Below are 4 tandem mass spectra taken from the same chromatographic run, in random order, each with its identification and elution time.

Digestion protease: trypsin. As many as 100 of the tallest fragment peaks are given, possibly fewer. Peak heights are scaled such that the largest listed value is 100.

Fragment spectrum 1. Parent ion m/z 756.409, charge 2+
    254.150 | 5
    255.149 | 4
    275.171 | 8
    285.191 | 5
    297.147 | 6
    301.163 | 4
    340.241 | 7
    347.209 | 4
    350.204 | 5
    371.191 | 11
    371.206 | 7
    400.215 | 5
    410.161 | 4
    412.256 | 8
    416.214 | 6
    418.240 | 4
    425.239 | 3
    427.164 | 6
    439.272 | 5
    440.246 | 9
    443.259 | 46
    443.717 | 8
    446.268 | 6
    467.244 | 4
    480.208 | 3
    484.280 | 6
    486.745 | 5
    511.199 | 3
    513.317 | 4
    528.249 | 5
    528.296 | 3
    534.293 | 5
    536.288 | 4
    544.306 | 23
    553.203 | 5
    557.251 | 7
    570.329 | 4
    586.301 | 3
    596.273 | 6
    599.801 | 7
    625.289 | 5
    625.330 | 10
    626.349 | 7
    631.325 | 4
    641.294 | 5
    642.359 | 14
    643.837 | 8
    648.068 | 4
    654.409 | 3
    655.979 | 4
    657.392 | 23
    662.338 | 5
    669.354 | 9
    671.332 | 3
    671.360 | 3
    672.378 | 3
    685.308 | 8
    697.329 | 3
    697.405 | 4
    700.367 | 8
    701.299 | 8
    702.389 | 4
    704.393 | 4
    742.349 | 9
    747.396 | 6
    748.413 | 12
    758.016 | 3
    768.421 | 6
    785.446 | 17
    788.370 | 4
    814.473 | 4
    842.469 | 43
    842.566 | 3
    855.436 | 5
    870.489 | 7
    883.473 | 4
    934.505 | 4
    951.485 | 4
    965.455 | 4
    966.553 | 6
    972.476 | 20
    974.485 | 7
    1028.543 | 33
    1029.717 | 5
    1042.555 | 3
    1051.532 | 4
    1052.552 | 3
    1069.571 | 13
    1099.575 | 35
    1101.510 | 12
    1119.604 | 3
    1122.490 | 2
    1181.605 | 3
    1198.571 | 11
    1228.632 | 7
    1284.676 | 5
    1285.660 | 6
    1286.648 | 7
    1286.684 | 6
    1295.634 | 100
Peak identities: 275.171 y2; 443.259 y4; 544.306 y5; 657.392 y6; 785.446 y7; 842.469 y8; 1028.543 y9; 1099.575 y10; 1228.632 y11; 1285.660 y12; 484.280 b5; 855.436 b8; 1069.571 b10; 768.421 y7-17; 951.485 b9-17; 1052.552 b10-17; 747.396 precursor-18^2+; 371.191 int IGEA; 400.215 int GQLT; 440.246 int QLTP
Possible sequences: {"LIGEAWGQLTPAQK": "almost certain, 99%"}
RT: 12.2 min

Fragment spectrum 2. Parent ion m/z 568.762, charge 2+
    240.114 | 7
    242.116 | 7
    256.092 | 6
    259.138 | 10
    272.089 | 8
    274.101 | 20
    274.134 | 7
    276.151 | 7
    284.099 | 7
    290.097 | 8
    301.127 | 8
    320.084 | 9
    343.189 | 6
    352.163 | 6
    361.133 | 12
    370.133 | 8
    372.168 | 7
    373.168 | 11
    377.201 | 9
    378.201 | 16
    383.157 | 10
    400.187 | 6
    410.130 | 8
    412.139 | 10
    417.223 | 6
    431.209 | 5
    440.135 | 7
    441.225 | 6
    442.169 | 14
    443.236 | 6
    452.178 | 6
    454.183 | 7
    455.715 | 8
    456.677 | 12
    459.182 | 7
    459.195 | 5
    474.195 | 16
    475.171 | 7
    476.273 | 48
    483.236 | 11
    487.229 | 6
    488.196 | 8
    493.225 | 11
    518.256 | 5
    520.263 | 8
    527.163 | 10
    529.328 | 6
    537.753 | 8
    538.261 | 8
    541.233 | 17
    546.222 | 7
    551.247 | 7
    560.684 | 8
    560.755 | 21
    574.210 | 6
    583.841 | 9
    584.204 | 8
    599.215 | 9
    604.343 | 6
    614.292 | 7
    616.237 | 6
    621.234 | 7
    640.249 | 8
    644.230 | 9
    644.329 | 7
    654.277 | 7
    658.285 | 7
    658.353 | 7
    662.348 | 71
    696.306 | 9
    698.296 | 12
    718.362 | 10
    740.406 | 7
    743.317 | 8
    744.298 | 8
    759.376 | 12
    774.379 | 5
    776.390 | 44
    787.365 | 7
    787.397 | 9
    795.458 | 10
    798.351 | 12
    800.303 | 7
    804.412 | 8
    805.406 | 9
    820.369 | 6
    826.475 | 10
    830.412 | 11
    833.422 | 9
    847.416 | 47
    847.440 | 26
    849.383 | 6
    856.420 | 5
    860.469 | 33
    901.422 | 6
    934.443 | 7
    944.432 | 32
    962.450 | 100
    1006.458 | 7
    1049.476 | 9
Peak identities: 276.151 y2; 377.201 y3; 476.273 y4; 662.348 y5; 776.390 y6; 847.416 y7; 962.450 y8; 1049.476 y9; 290.097 b3; 361.133 b4; 475.171 b5; 644.329 y5-18; 944.432 y8-18; 272.089 b3-18; 644.230 b6-17; 256.092 int SDA-18; 274.101 int SDA
Possible sequences: {"SSDANWVTEK": "almost certain, 99%"}
RT: 5.6 min

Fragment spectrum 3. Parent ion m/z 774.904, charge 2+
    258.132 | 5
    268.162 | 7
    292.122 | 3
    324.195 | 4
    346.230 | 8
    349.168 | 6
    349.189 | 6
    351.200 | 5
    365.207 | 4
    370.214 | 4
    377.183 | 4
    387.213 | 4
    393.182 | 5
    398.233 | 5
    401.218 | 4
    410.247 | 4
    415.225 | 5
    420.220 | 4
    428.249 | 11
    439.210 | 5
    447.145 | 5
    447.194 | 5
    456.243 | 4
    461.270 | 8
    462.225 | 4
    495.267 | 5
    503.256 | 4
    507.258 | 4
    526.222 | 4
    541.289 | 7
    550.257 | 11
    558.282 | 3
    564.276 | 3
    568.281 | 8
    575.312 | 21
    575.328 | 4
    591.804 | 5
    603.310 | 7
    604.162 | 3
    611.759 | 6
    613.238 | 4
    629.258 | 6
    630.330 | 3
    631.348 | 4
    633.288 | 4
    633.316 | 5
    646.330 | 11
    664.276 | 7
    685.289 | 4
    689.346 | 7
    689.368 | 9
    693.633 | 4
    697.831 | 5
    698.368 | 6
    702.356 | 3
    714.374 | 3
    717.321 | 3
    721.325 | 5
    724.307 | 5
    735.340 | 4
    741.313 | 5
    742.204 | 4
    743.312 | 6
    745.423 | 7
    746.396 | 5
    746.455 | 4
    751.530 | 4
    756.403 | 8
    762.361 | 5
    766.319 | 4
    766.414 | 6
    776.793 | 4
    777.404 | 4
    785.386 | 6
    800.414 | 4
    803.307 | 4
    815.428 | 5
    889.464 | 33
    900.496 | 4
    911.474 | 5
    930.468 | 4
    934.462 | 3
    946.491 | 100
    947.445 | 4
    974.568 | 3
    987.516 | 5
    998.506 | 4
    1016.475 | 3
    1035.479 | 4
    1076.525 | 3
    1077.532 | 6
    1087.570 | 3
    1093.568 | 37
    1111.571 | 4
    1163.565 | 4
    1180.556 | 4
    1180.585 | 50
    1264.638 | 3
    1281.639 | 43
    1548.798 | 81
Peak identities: 461.270 y4; 575.312 y5; 689.368 y6; 889.464 y8; 946.491 y9; 1093.568 y10; 1180.585 y11; 1281.639 y12; 746.396 y14^2+; 268.162 b3; 456.243 b5; 603.310 b6; 558.282 y5-17; 1076.525 y10-17; 1163.565 y11-17; 689.346 y13-17^2+; 351.200 b4-18; 428.249 a5; 1548.798 precursor
Possible sequences: {"GPITSFGLSNNINSK": "almost certain, 99%"}
RT: 11.2 min

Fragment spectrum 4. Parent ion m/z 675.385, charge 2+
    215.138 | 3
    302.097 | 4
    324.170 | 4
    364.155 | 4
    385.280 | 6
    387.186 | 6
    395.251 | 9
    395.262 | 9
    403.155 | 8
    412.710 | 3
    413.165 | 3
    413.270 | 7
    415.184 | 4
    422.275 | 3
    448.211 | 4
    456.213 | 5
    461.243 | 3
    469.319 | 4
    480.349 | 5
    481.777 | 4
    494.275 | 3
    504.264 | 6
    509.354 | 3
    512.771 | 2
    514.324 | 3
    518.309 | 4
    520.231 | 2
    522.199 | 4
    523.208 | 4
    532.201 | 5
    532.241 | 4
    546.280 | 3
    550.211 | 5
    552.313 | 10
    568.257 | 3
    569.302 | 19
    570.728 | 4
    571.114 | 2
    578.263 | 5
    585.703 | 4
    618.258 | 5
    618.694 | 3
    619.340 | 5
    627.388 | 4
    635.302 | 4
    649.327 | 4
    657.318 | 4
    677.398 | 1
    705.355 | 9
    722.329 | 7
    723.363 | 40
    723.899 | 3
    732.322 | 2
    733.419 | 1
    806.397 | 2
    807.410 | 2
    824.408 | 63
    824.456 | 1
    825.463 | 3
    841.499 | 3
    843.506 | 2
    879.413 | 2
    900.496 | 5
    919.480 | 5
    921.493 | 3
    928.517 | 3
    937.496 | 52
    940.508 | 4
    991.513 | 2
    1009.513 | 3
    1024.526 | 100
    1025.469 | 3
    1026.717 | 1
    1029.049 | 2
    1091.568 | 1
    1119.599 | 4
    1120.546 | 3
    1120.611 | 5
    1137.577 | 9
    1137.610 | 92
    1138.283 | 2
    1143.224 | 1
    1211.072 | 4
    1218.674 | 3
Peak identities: 422.275 y3; 723.363 y6; 824.408 y7; 412.710 y7^2+; 937.496 y8; 1024.526 y9; 512.771 y9^2+; 1137.610 y10; 569.302 y10^2+; 413.270 b4; 705.355 y6-18; 806.397 y7-18; 919.480 y8-18; 1119.599 y10-18; 1218.674 y11-18; 395.262 b4-18; 385.280 a4; 215.138 int LT; 302.097 int GDE; 387.186 int LTGD; 1120.611 y10-18 M+1
Possible sequences: {"LVLSLTGDEFKK": "almost certain, 99%"}
RT: 11.7 min